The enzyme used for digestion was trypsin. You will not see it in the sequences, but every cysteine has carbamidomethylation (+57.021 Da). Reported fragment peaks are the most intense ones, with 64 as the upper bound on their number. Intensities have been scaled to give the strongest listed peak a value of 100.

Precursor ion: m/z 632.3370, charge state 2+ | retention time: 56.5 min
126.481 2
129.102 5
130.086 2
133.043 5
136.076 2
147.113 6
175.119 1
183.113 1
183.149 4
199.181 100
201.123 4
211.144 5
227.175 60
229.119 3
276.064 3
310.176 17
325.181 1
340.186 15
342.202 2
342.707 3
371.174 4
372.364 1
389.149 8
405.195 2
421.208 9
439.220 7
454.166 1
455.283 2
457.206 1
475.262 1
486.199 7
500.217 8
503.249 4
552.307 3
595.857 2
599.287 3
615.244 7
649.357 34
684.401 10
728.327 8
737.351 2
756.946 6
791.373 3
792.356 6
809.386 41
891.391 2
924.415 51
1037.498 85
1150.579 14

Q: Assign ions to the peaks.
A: y1 = 147.11, y2 = 310.18, y3 = 439.22, y4 = 552.31, y5 = 649.36, y5^2 = 325.18, y6 = 809.39, y6^2 = 405.20, y7 = 924.42, y8 = 1037.50, y9 = 1150.58, b2 = 227.18, b4 = 455.28, y1-H2O = 129.10, y1-NH3 = 130.09, y3-H2O = 421.21, y6-H2O = 791.37, y6-NH3 = 792.36, a2 = 199.18, int(PL-CO) = 183.15, int(LD-CO) = 201.12, int(PL) = 211.14, int(LD) = 229.12, int(DC) = 276.06, int(PLE) = 340.19, int(LLD) = 342.20, int(CPL) = 371.17, int(LDC) = 389.15, int(LDCP) = 486.20, int(CPLE) = 500.22, int(PLEY) = 503.25, immonium C(cam) = 133.04, immonium Y = 136.08

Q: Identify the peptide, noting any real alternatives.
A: ILLDCPLEYK 99%

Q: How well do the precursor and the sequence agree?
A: Compared with the calculated m/z (632.3363), the error amounts to +1.1 ppm.

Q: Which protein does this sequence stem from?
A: T-complex protein 1 subunit gamma (SMACR_02519, A0A8S8ZL63), residues 239 to 248.